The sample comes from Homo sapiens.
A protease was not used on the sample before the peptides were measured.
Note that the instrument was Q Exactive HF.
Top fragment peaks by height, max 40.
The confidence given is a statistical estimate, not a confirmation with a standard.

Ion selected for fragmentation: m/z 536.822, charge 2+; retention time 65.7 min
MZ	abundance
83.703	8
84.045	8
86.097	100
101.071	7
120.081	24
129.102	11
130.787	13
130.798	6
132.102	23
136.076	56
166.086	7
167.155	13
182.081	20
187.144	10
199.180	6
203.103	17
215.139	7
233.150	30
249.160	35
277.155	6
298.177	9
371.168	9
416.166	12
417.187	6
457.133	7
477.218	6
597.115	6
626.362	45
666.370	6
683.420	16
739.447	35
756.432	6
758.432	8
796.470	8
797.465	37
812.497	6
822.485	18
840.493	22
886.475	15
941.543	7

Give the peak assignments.
132.102 = y1 +L; 233.150 = y2 +T; 626.362 = b5; 739.447 = b6 +I; 840.493 = b7 +T; 941.543 = b8 +T; 215.139 = y2-H2O; 822.485 = b7-H2O; 199.180 = a2; 812.497 = a7; 203.103 = internal-TT; 84.045 = E-H2O immonium; 86.097 = L/I immonium

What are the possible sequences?
ILRNEITTL
Reliability: 0.99

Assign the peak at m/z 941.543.
m/z 941.543 = b8; the first 8 residues (ILRNEITT), charge 1+.

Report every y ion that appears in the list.
y1 and y2.

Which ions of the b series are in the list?
b5, b6, b7 and b8.

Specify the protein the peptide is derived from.
Ninein (NIN, Q8N4C6), residues 1525 to 1533.